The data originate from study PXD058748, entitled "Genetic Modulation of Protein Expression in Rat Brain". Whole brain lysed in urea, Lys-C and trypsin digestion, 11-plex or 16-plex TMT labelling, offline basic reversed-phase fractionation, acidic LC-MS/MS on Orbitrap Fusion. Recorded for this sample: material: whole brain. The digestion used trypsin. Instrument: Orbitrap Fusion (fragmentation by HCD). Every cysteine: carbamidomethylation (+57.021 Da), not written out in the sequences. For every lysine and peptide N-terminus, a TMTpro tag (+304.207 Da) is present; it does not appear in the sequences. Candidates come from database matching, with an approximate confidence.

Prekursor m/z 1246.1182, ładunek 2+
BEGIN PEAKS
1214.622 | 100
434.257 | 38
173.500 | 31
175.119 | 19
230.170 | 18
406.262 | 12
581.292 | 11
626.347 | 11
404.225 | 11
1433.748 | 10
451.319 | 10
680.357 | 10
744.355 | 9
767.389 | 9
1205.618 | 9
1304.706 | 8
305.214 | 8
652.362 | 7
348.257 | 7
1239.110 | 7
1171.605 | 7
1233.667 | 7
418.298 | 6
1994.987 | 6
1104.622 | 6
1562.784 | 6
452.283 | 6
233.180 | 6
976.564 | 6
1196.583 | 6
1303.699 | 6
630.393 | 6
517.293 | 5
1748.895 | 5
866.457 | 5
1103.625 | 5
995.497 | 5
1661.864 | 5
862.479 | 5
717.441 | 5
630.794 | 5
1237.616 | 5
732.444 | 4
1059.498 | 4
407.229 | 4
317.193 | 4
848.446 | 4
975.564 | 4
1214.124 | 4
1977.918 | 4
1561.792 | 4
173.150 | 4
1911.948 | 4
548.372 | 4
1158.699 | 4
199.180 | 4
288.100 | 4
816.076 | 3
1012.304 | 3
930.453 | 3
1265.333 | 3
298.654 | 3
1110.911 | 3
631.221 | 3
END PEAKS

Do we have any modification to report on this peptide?
Yes, the peptide has oxidation on M2.

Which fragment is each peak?
m/z 175.119: y1 +R
m/z 317.193: y3 +AA
m/z 404.225: y4 +S
m/z 630.393: y6 +LI
m/z 862.479: y8 +MT
m/z 975.564: y9 +L
m/z 1103.625: y10 +Q
m/z 1303.699: y12 +AE
m/z 1561.792: y14 +EE
m/z 434.257: b1 +E
m/z 581.292: b2 +M(ox)
m/z 744.355: b3 +Y
m/z 930.453: b5 +SV
m/z 1059.498: b6 +E
m/z 517.293: b2-CH4SO
m/z 680.357: b3-CH4SO
m/z 767.389: b4-CH4SO
m/z 866.457: b5-CH4SO
m/z 995.497: b6-CH4SO
m/z 406.262: a1
m/z 1214.124: parent-CH4SO^2
m/z 1237.616: parent-NH3^2
m/z 305.214: intact tag
m/z 1104.622: y10 M+1
m/z 1304.706: y12 M+1
m/z 1562.784: y14 M+1

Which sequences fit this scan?
EM(ox)YSVEEAEQLMTLISAAR
Probability: 0.99

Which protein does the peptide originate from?
Protein O-GlcNAcase (Oga, Q8VIJ5), residues 109 to 127.

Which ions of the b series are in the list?
b1, b2, b3, b5 and b6.

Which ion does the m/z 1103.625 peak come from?
For m/z 1103.625, the assignment is y10: the last 10 residues (QLMTLISAAR), charge 1+.

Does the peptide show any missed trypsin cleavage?
Missed sites: 0.